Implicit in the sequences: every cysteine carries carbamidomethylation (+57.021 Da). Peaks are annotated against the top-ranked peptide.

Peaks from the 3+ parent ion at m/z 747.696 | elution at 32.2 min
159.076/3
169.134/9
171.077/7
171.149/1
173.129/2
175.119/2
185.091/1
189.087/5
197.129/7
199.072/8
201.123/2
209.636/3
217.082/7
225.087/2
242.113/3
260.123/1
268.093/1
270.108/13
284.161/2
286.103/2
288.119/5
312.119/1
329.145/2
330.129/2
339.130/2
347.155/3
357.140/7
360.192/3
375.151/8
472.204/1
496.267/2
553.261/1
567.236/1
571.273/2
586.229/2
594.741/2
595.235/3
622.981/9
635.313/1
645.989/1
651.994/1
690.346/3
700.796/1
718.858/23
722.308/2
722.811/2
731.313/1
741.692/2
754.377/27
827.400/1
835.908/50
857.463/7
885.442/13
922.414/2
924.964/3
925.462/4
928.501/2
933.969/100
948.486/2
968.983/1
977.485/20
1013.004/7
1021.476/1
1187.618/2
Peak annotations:
159.076  int. AS
169.134  int. PV-CO
173.129  int. SL-CO
175.119  y1
185.091  int. SP
189.087  a2
197.129  int. PV
199.072  b2-H2O
201.123  int. SL
217.082  b2
260.123  a3
270.108  b3-H2O
284.161  int. SPV
288.119  b3
347.155  a4
357.140  b4-H2O
360.192  int. PVY
375.151  b4
472.204  b5
496.267  y10^2
553.261  b6-H2O
571.273  b6
635.313  y7
651.994  y20^3
690.346  y14^2
718.858  y15^2
741.692  precursor-H2O^3
754.377  y16^2
827.400  y17-NH3^2
835.908  y17^2
885.442  y18^2
924.964  y19-H2O^2
925.462  y19-NH3^2
933.969  y19^2
977.485  y20^2
1013.004  y21^2
Proposed peptide: N(deam)TASPVYAGSTAESLRGTSAGSR
Reliability: very high, 98%
Modified residues: deamidation on N1
Chemical formula: C91H149N29O37
Intensity explained: 84%
Cleavages seen: 11 of 22
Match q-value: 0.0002
Protein: Phycobilisome 32.1 kDa linker polypeptide, phycocyanin-associated, rod 2 (cpcC2, P73204)
Precursor neutral mass: 2240.066 Da

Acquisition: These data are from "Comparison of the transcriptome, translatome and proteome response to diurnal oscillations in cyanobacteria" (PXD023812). Origin (species): Synechocystis sp. PCC 6803 substr. GT-I. Recorded for this sample: strain: PCC 6803 substrain GT-I; material: cells; medium: BG-11; setting: turbidostat photobioreactor, artificial day-night light regime, 7% CO2. Cleavage enzyme: trypsin. Run on Q Exactive HF, fragmented with HCD.